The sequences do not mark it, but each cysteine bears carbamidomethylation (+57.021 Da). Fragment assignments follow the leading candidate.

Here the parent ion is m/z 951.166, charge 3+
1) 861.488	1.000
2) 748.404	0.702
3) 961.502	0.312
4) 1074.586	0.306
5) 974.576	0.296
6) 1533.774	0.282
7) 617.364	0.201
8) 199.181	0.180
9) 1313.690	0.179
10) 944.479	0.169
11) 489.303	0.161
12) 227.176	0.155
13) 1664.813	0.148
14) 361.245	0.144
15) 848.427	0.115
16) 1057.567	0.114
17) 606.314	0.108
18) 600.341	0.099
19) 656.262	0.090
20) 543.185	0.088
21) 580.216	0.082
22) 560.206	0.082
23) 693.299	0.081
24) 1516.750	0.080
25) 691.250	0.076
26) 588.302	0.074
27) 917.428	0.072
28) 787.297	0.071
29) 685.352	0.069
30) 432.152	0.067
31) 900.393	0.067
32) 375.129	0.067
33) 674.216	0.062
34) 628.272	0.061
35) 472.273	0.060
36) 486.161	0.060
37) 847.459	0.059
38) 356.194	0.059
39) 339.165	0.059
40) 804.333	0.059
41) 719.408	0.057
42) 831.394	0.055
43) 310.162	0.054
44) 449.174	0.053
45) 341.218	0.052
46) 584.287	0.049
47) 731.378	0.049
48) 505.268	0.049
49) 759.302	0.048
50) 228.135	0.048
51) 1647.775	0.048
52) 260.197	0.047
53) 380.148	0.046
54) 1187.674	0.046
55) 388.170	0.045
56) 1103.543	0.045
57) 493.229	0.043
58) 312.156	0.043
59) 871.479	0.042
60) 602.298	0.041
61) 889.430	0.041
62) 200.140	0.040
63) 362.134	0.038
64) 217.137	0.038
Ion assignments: y2 +LK at 260.197, y3 +T at 361.245, y4 +Q at 489.303, y5 +Q at 617.364, y6 +M at 748.404, y7 +I at 861.488, y8 +I at 974.576, y11 +D(-18.01)NQ at 1313.690, y13 +GY at 1533.774, y14 +M at 1664.813, b2 +LL at 227.176, b4 +YD at 505.268, b5 +T at 606.314, b7 +LQ at 847.459, b8 +N at 961.502, b9 +I at 1074.586, b10 +L at 1187.674, y4-NH3 at 472.273, y5-NH3 at 600.341, y6-NH3 at 731.378, y13-NH3 at 1516.750, b5-H2O at 588.302, b8-NH3 at 944.479, b9-NH3 at 1057.567, a2 at 199.181, int NI-CO at 200.140, int NI at 228.135, int NIL at 341.218, int LQN at 356.194, int YDT-H2O at 362.134, int YD(-18.01)N at 375.129, int YDT at 380.148, int GYD(-18.01)N at 432.152, int LYDT at 493.229
Peptide matches:
  LLYDTLQNILMGYD(-18.01)NQIIMQQTLK, 85%
PTMs: dehydration on D14
Elemental formula: C128H207N31O38S2
Monoisotopic mass: 2850.4660 Da
Intensity explained: 75%
Cleavages seen: 16 of 23
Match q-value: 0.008
Protein match: Biotin carboxylase (SMACR_09567, A0A8S8ZG96)
Order not shown by the fragments: Y3-D4, L6-Q7, G12-Y13, D14-Q16, L23-K24

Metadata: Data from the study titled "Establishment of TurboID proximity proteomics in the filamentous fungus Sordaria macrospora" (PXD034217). The specimen is from Sordaria macrospora. The enzyme used for digestion was trypsin. The experiment used Q Exactive HF as its mass spectrometer. Where isotope peaks gave a fragment's charge, it was converted to its singly charged m/z.